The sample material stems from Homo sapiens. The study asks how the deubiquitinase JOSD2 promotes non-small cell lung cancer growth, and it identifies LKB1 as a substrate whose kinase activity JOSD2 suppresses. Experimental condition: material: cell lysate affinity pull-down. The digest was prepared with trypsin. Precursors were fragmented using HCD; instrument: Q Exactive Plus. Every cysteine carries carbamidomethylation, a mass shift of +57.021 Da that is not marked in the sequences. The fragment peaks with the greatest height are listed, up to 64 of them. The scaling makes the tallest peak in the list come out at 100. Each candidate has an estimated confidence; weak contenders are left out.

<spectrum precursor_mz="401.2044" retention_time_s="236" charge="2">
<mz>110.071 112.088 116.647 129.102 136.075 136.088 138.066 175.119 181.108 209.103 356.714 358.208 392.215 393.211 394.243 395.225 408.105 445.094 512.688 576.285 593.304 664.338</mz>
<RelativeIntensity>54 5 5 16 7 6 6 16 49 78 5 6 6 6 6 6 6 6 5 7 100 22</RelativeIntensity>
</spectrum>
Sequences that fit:
1. HAPGYTR (very likely)
Formula: C35H52N12O10 | Error: +1.6 ppm | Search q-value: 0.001 | Protein's organism: Homo sapiens | Observed mass: 800.394 Da | Residues the ladder does not order: P3-T6
Fragment ions: 110.071: immonium H; 112.088: immonium R-NH3; 136.075: immonium Y; 175.119: y1; 181.108: a2; 209.103: b2; 576.285: y5-NH3; 593.304: y5; 664.338: y6